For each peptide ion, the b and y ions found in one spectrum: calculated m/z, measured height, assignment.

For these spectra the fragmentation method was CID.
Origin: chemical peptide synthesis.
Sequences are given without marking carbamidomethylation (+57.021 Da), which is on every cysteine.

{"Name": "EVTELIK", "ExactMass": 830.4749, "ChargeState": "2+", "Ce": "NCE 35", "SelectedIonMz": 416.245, "peak_list": [[147.113, 866, "y1"], [229.118, 83, "b2"], [260.197, 733, "y2"], [302.189, 283, "y5 2+"], [351.723, 33, "y6 2+"], [373.281, 999, "y3"], [459.209, 50, "b4"], [502.324, 466, "y4"], [572.293, 50, "b5"], [603.371, 566, "y5"], [685.377, 50, "b6"]]}

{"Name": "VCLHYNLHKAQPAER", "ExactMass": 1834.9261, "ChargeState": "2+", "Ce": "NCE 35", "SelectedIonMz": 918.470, "peak_list": [[304.162, 20, "y2"], [373.190, 40, "b3"], [375.199, 30, "y3"], [468.754, 10, "y8 2+"], [472.251, 779, "y4"], [510.249, 210, "b4"], [582.318, 130, "y10 2+"], [583.300, 180, "b9 2+"], [600.310, 310, "y5"], [663.849, 130, "y11 2+"], [671.347, 999, "y6"], [673.313, 340, "b5"], [682.848, 10, "b11 2+"], [732.379, 649, "y12 2+"], [766.893, 20, "b13 2+"], [787.356, 270, "b6"], [788.921, 310, "y13 2+"], [799.442, 769, "y7"], [831.414, 40, "b14 2+"], [868.936, 190, "y14 2+"], [900.440, 659, "b7"], [936.501, 849, "y8"], [1037.499, 430, "b8"], [1049.585, 360, "y9"], [1163.628, 739, "y10"], [1165.594, 649, "b9"], [1236.631, 70, "b10"], [1326.691, 559, "y11"], [1364.689, 629, "b11"], [1463.750, 120, "y12"], [1532.779, 20, "b13"], [1576.834, 40, "y13"], [1661.822, 170, "b14"]]}

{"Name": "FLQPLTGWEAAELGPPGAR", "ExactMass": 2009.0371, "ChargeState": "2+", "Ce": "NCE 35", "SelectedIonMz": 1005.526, "peak_list": [[389.218, 80, "b3"], [400.230, 20, "y4"], [497.283, 509, "y5"], [554.305, 549, "y6"], [599.355, 40, "b5"], [667.389, 290, "y7"], [700.403, 100, "b6"], [757.424, 40, "b7"], [796.431, 240, "y8"], [811.420, 999, "y16 2+"], [867.468, 220, "y9"], [875.450, 280, "y17 2+"], [931.992, 10, "y18 2+"], [938.505, 270, "y10"], [943.504, 110, "b8"], [1067.548, 290, "y11"], [1072.546, 90, "b9"], [1143.583, 80, "b10"], [1214.620, 100, "b11"], [1253.627, 170, "y12"], [1310.649, 430, "y13"], [1343.663, 130, "b12"], [1411.696, 220, "y14"], [1456.747, 240, "b13"], [1513.769, 310, "b14"], [1524.781, 20, "y15"], [1610.821, 10, "b15"], [1621.833, 629, "y16"], [1835.933, 20, "b18"]]}

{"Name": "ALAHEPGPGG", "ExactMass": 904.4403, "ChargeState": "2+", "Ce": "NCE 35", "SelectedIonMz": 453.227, "peak_list": [[185.128, 200, "b2"], [230.114, 400, "y3"], [256.166, 20, "b3"], [287.135, 80, "y4"], [338.674, 40, "b7 2+"], [361.167, 20, "y8 2+"], [384.188, 450, "y5"], [387.201, 370, "b8 2+"], [393.224, 130, "b4"], [415.711, 999, "b9 2+"], [417.709, 160, "y9 2+"], [513.230, 60, "y6"], [522.267, 390, "b5"], [619.320, 70, "b6"], [650.289, 90, "y7"], [676.341, 649, "b7"], [721.326, 749, "y8"], [834.410, 10, "y9"]]}

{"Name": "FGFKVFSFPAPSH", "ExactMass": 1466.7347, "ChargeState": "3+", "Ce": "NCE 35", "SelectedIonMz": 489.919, "peak_list": [[156.077, 40, "y1"], [205.097, 10, "b2"], [243.109, 30, "y2"], [254.629, 659, "y5 2+"], [328.164, 100, "y6 2+"], [340.162, 170, "y3"], [363.702, 20, "b6 2+"], [371.680, 20, "y7 2+"], [407.218, 40, "b7 2+"], [411.199, 120, "y4"], [445.214, 30, "y8 2+"], [480.753, 360, "b8 2+"], [508.251, 999, "y5"], [529.279, 50, "b9 2+"], [558.795, 30, "y10 2+"], [564.797, 50, "b10 2+"], [579.329, 30, "b5"], [613.324, 20, "b11 2+"], [632.330, 70, "y11 2+"], [655.320, 20, "y6"], [656.840, 30, "b12 2+"], [660.840, 20, "y12 2+"], [726.397, 50, "b6"], [813.429, 130, "b7"], [960.498, 280, "b8"]]}

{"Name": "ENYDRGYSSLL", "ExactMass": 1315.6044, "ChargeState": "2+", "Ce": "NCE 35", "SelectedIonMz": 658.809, "peak_list": [[244.093, 30, "b2"], [245.186, 130, "y2"], [332.218, 50, "y3"], [407.156, 10, "b3"], [419.250, 150, "y4"], [493.204, 30, "b8 2+"], [522.183, 30, "b4"], [536.720, 130, "b9 2+"], [537.267, 60, "y9 2+"], [582.313, 20, "y5"], [593.262, 999, "b10 2+"], [594.288, 20, "y10 2+"], [639.335, 30, "y6"], [678.284, 50, "b5"], [735.306, 20, "b6"], [795.436, 50, "y7"], [898.369, 310, "b7"], [910.463, 80, "y8"], [985.401, 140, "b8"], [1072.433, 260, "b9"], [1073.526, 160, "y9"], [1185.517, 80, "b10"]]}

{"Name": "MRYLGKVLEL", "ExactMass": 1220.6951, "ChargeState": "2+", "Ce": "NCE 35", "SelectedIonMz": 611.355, "peak_list": [[261.145, 70, "y2"], [288.149, 140, "b2"], [301.200, 20, "y5 2+"], [311.163, 30, "b5 2+"], [374.229, 100, "y3"], [375.210, 50, "b6 2+"], [424.744, 230, "b7 2+"], [451.212, 70, "b3"], [467.784, 440, "y8 2+"], [473.297, 40, "y4"], [481.286, 500, "b8 2+"], [545.835, 999, "y9 2+"], [564.296, 559, "b4"], [601.392, 120, "y5"], [621.318, 170, "b5"], [658.413, 90, "y6"], [749.413, 490, "b6"], [771.497, 30, "y7"], [848.481, 629, "b7"], [934.561, 80, "y8"], [961.565, 599, "b8"], [1090.608, 10, "b9"]]}

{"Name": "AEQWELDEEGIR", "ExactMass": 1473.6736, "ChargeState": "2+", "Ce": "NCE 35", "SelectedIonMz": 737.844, "peak_list": [[288.203, 43, "y2"], [329.146, 217, "b3"], [345.224, 261, "y3"], [416.214, 43, "y7 2+"], [474.267, 261, "y4"], [515.225, 304, "b4"], [603.310, 348, "y5"], [637.804, 652, "y10 2+"], [644.267, 565, "b5"], [702.326, 87, "y11 2+"], [718.337, 869, "y6"], [757.352, 304, "b6"], [831.421, 999, "y7"], [872.378, 217, "b7"], [960.463, 782, "y8"], [1001.421, 174, "b8"], [1130.464, 217, "b9"], [1146.543, 695, "y9"], [1274.601, 87, "y10"], [1300.569, 217, "b11"]]}